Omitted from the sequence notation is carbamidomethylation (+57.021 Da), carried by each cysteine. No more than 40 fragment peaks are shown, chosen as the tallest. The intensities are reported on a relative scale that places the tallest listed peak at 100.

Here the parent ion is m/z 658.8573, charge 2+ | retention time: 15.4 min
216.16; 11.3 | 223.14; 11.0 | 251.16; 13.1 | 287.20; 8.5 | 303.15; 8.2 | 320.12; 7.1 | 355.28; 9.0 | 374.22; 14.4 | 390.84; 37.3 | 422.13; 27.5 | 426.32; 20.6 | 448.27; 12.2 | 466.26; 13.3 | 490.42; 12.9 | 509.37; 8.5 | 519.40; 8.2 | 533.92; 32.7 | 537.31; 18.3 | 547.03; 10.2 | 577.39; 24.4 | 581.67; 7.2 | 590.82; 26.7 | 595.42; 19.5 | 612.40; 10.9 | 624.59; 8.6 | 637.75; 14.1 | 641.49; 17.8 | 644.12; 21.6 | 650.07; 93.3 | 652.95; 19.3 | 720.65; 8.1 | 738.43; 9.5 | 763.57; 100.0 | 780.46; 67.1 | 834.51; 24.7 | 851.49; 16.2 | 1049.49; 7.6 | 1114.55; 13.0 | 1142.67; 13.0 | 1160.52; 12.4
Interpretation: YSSQAPAPLRAR, probability 0.99
Calculated monoisotopic mass: 1315.6997 Da
Intensity explained: 58%
Backbone bonds with an ion: 7 of 11
Protein: Aggrecan core protein (CELE_T23E7.2, H2KZS2)
Position in protein: 720-731
Precursor neutral mass: 1315.700 Da
Residues whose order the peaks leave open: P6-A7, P8-A11
Peak identities: y5 = 612.40, y7 = 780.46, y7^2 = 390.84, y8 = 851.49, y8^2 = 426.32, y9^2 = 490.42, y10^2 = 533.92, y11^2 = 577.39, b2 = 251.16, b4 = 466.26, b5 = 537.31, b11 = 1142.67, y5-NH3 = 595.42, y8-NH3 = 834.51, y10-NH3 = 1049.49, b3-H2O = 320.12, b4-H2O = 448.27, b5-H2O = 519.40, a2 = 223.14, a5 = 509.37, p-H2O^2 = 650.07

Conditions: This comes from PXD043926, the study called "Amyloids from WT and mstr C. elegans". Sampled organism(s): Caenorhabditis elegans. Conditions of this sample: strain: N2; genotype: wild type; material: whole worms; time: young adult; extract: amyloid enrichment (water-recovered, NaCl-precipitated insoluble fraction). Enzymatic digestion was performed using trypsin. The fragmentation method was HCD, and the measurements were made on Orbitrap Fusion Lumos. Fragment masses are of low resolution, good to about 0.5 m/z.